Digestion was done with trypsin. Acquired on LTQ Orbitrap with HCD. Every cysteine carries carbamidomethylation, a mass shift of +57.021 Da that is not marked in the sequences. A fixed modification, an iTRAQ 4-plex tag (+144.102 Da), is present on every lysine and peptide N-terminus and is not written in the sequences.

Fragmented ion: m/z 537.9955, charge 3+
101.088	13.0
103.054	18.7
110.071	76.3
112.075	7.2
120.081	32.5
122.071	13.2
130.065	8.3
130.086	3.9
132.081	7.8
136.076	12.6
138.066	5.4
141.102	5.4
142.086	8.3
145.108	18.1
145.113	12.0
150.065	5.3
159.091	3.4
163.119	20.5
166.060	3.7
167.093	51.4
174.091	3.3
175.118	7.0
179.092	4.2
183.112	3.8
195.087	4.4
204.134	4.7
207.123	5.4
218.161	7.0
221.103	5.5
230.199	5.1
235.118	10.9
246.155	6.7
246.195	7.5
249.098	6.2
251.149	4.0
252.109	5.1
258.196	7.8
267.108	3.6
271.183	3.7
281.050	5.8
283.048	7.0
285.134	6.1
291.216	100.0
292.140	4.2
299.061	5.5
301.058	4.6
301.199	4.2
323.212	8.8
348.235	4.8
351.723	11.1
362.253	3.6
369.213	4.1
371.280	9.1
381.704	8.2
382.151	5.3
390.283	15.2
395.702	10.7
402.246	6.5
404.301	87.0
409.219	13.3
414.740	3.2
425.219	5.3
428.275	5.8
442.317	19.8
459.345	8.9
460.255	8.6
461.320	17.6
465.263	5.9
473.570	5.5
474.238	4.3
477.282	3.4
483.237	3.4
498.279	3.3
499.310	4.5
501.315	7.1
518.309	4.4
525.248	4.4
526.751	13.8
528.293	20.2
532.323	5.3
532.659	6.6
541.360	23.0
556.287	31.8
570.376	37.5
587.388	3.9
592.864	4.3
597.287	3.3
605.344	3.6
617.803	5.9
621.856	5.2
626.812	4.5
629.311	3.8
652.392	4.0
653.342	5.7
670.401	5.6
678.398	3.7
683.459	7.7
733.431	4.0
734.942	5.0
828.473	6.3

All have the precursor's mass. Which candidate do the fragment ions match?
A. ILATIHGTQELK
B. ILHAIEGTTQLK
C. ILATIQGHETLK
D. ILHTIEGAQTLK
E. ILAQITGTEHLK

E fits best.

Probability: 99%
Fragment annotation: y1 (291.22), y2 (404.30), y3 (541.36), y3(2+) (271.18), y4 (670.40), y6 (828.47), y6(2+) (414.74), y7(2+) (465.26), b1 (258.20), b2 (371.28), b3 (442.32), b4 (570.38), b5 (683.46), y4-18 (652.39), a1 (230.20), p-17(3+) (532.32), H immonium (110.07), p-17(3+) M+1 (532.66)